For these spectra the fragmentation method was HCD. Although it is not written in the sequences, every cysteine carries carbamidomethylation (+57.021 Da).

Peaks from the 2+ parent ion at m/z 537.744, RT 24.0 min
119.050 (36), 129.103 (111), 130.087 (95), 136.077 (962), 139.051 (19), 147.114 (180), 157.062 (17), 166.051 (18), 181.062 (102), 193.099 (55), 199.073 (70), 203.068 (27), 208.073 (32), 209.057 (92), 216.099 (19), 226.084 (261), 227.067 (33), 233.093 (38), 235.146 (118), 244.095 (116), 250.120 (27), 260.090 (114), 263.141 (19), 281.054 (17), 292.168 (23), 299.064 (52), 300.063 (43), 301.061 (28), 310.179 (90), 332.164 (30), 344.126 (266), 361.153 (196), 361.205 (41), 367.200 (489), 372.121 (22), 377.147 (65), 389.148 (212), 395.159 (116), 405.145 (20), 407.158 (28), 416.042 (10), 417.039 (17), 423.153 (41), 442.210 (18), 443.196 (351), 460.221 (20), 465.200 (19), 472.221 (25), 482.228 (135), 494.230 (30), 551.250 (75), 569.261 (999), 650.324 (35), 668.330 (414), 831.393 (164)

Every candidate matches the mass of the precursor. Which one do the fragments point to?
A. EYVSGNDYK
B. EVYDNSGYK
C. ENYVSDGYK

Choice C (ENYVSDGYK). Matched fragment ions of the b and y series: 2 for A, 3 for B and 9 for C.

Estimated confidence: 99%
Peak assignments: 129.103 [y1-H2O], 130.087 [y1-NH3], 136.077 [Imm-Y], 147.114 [y1], 203.068 [int. SD], 216.099 [a2], 226.084 [b2-H2O], 227.067 [b2-NH3], 235.146 [int. YV-CO], 244.095 [b2], 260.090 [int. SDG], 263.141 [int. YV], 292.168 [y2-H2O], 310.179 [y2], 367.200 [y3], 389.148 [b3-H2O], 407.158 [b3], 423.153 [int. SDGY], 465.200 [y4-NH3], 482.228 [y4], 551.250 [y5-H2O], 569.261 [y5], 650.324 [y6-H2O], 668.330 [y6], 831.393 [y7]